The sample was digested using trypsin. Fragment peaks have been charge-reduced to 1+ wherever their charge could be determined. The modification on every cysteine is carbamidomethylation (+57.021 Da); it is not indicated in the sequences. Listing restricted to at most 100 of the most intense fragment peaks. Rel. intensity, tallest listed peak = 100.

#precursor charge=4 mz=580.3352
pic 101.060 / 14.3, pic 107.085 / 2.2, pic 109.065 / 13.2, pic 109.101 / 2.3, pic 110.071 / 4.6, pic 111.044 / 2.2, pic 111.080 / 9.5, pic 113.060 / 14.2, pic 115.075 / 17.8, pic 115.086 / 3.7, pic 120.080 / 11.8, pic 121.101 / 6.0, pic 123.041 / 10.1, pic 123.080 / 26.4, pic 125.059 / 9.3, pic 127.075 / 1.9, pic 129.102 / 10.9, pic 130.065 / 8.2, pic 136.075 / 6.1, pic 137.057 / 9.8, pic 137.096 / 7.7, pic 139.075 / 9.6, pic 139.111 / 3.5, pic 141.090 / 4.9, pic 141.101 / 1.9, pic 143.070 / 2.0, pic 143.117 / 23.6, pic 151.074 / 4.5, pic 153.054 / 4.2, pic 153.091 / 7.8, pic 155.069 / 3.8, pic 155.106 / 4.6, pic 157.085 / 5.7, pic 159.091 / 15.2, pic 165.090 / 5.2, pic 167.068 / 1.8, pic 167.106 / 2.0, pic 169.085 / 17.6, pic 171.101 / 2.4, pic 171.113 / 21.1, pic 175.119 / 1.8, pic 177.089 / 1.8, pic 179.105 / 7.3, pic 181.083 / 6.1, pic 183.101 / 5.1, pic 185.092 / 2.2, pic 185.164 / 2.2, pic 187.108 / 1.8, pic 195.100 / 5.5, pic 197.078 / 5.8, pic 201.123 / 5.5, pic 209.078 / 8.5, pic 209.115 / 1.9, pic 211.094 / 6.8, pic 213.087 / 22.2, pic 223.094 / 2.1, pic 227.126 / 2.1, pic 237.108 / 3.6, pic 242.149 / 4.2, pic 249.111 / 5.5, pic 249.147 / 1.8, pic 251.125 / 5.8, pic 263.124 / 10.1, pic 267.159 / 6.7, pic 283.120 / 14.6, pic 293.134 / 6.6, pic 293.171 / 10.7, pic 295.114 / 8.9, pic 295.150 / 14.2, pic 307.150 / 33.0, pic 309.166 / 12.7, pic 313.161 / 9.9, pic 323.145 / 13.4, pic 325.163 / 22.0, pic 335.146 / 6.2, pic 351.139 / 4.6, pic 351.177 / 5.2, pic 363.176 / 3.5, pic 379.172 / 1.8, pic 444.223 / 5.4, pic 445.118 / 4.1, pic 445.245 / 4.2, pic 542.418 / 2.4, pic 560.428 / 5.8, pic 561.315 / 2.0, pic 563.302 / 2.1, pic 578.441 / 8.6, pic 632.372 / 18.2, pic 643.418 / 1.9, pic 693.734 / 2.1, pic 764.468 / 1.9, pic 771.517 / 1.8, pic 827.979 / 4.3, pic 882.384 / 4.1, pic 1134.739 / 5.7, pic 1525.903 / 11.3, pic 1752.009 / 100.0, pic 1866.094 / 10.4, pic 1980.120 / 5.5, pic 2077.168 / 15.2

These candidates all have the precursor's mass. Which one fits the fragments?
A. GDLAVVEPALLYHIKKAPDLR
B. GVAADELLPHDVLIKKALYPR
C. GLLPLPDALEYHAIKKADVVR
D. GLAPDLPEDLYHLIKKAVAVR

D fits best.

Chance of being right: 0.99
Peak assignments:
175.119: y1+
643.418: y6+
771.517: y7+
1134.739: y10+
1525.903: y13+
827.979: y14++
1752.009: y15+
1980.120: y17+
2077.168: y18+
171.113: b2+
242.149: b3+
143.117: a2+
110.071: immonium H
136.075: immonium Y